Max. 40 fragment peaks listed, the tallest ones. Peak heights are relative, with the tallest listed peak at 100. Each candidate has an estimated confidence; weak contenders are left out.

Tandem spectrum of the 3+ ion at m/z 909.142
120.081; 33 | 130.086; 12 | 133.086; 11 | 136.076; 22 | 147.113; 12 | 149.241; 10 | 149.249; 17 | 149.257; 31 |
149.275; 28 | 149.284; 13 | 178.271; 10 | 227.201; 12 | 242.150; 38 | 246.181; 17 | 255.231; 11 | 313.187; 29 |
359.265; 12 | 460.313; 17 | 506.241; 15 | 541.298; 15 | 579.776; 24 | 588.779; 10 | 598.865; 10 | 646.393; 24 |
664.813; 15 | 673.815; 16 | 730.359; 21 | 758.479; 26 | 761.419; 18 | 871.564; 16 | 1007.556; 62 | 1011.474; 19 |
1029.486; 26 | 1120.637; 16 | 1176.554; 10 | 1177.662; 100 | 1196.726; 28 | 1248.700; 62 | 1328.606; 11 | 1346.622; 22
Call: IQALDSEGNTFSTLAGLVFDWTIVK
Est. probability: 0.99
Close rivals: none found
Mods: none
Backbone bonds with an ion: 15 of 24
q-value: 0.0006
Order taken from the database: I1-Q2, L4-D5, S6-T10, S12-L14, V18-F19
Fragment matches:
120.081; 33 = immonium F | 130.086; 12 = y1-17 | 133.086; 11 = ? | 136.076; 22 = ? | 147.113; 12 = y1 | 149.241; 10 = ? | 149.249; 17 = ? | 149.257; 31 = ? |
149.275; 28 = ? | 149.284; 13 = ? | 178.271; 10 = ? | 227.201; 12 = ? | 242.150; 38 = b2 | 246.181; 17 = y2 | 255.231; 11 = ? | 313.187; 29 = b3 |
359.265; 12 = y3 | 460.313; 17 = y4 | 506.241; 15 = ? | 541.298; 15 = b5 | 579.776; 24 = ? | 588.779; 10 = ? | 598.865; 10 = ? | 646.393; 24 = y5 |
664.813; 15 = ? | 673.815; 16 = ? | 730.359; 21 = ? | 758.479; 26 = ? | 761.419; 18 = y6 | 871.564; 16 = ? | 1007.556; 62 = y8 | 1011.474; 19 = b10-18 |
1029.486; 26 = b10 | 1120.637; 16 = y9 | 1176.554; 10 = b11 | 1177.662; 100 = y10 | 1196.726; 28 = ? | 1248.700; 62 = y11 | 1328.606; 11 = ? | 1346.622; 22 = b13-18

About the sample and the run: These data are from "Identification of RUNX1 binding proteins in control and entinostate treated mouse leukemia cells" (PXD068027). The sample material stems from Mus musculus. The enzyme used for digestion was trypsin. Tandem mass spectra were obtained on Orbitrap Fusion Lumos by means of HCD fragmentation.